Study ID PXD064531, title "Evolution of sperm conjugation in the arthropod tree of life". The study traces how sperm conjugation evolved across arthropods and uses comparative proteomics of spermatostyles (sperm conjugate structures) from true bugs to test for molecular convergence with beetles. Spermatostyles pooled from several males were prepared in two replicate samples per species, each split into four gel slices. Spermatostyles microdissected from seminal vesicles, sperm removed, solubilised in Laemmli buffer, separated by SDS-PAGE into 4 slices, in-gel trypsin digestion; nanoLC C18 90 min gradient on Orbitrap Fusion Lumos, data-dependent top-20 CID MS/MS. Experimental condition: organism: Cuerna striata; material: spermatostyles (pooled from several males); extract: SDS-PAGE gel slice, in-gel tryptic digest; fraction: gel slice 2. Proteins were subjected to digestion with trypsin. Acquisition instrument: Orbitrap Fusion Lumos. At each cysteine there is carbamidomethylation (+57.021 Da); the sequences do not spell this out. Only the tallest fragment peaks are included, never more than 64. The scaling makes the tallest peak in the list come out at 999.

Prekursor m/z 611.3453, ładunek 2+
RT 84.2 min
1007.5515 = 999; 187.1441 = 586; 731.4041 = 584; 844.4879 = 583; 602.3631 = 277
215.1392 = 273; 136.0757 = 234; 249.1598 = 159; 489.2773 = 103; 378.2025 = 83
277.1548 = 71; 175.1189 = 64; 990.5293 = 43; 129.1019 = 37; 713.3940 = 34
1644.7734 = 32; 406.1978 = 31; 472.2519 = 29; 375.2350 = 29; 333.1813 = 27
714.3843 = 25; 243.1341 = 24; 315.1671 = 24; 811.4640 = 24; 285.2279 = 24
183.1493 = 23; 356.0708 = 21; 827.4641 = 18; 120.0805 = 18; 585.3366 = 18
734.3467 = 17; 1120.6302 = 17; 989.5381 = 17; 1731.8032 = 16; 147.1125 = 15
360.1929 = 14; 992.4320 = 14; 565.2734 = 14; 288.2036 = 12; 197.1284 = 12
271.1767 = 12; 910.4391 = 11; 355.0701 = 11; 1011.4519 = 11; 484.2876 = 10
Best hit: TLYLELNSLR
Match probability: 0.99
Chemical formula: C55H92N14O17; Monoisotopic mass: 1220.6765 Da; Intensity explained: 93%; Bond coverage: 9 of 9; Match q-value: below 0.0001; From protein: Peptidase M13 N-terminal domain-containing protein (g.13296, A0A1B6H1L4); Protein positions: 621-630; Observed mass: 1220.676 Da
Ion assignments: 136.0757 = imm(Y); 175.1189 = y1; 187.1441 = a2; 197.1284 = b2-H2O; 215.1392 = b2; 243.1341 = internal LE; 249.1598 = internal LY-CO; 271.1767 = y2-NH3; 277.1548 = internal LY; 288.2036 = y2; 315.1671 = internal LNS; 360.1929 = b3-H2O; 375.2350 = y3; 378.2025 = b3; 406.1978 = internal YLE; 472.2519 = y4-NH3; 489.2773 = y4; 585.3366 = y5-NH3; 602.3631 = y5; 713.3940 = y6-H2O; 714.3843 = y6-NH3; 731.4041 = y6; 827.4641 = y7-NH3; 844.4879 = y7; 989.5381 = y8-H2O; 990.5293 = y8-NH3; 1007.5515 = y8; 1120.6302 = y9